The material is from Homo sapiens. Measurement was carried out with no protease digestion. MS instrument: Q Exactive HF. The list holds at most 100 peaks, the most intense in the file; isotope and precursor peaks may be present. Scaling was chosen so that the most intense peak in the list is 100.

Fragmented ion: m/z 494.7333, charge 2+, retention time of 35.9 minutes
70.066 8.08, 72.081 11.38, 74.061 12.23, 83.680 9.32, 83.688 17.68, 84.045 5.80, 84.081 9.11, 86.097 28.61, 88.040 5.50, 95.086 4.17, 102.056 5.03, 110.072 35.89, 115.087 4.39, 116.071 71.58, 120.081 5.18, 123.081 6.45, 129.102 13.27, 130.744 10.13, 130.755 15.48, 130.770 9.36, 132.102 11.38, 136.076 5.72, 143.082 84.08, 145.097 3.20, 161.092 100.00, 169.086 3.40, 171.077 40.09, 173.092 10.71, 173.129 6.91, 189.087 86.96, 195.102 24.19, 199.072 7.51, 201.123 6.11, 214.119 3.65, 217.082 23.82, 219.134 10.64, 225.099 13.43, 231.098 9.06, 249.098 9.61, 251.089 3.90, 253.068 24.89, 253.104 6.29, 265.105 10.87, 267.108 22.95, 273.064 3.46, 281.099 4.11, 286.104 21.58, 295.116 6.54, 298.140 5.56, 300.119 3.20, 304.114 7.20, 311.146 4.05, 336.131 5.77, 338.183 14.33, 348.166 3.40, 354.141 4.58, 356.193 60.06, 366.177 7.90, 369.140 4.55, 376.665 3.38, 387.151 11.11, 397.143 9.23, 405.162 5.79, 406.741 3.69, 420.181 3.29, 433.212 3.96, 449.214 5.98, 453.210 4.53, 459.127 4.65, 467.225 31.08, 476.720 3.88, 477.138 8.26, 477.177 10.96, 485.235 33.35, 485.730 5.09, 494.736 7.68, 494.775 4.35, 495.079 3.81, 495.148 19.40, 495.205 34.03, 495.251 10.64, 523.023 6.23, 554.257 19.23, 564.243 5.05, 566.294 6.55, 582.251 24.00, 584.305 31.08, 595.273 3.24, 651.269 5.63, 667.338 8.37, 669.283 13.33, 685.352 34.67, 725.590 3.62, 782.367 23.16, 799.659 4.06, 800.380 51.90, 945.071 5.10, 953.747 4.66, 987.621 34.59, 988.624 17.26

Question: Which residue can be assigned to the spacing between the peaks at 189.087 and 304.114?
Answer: It works out to 115.027, which fits aspartate (D) (residue mass 115.027).

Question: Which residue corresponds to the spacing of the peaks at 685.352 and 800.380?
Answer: It works out to 115.028, which fits aspartate (D) (residue mass 115.027).

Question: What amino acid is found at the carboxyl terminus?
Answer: L/I, leucine or isoleucine.

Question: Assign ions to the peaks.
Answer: {"72.081": "imm V", "74.061": "imm T", "84.045": "imm E-H2O", "86.097": "imm L/I", "88.040": "imm D", "102.056": "imm E", "110.072": "imm H", "132.102": "y1", "161.092": "a2", "171.077": "b2-H2O", "189.087": "b2", "199.072": "TD-H2O internal", "201.123": "y2-H2O", "217.082": "TD internal", "219.134": "y2", "225.099": "HS internal", "249.098": "EH-H2O internal", "267.108": "EH internal", "286.104": "b3-H2O", "304.114": "b3", "336.131": "EHS-H2O internal", "338.183": "y3-H2O", "348.166": "VEH-H2O internal", "354.141": "EHS internal", "356.193": "y3", "366.177": "VEH internal", "376.665": "b7-H2O²⁺", "387.151": "b4-H2O", "405.162": "b4", "420.181": "b8-H2O²⁺", "453.210": "VEHS internal", "467.225": "y4-H2O", "485.235": "y4", "485.730": "p-H2O²⁺", "494.736": "p²⁺", "566.294": "y5-H2O", "584.305": "y5", "667.338": "y6-H2O", "685.352": "y6", "782.367": "y7-H2O", "800.380": "y7"}

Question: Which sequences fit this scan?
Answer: STDTVEHSL 99%

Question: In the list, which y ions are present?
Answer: y1, y2, y3, y4, y5, y6 and y7.

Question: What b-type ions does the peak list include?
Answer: b2, b3 and b4.

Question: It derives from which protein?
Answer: Caspase-2 (CASP2, P42575), residues 157 to 165.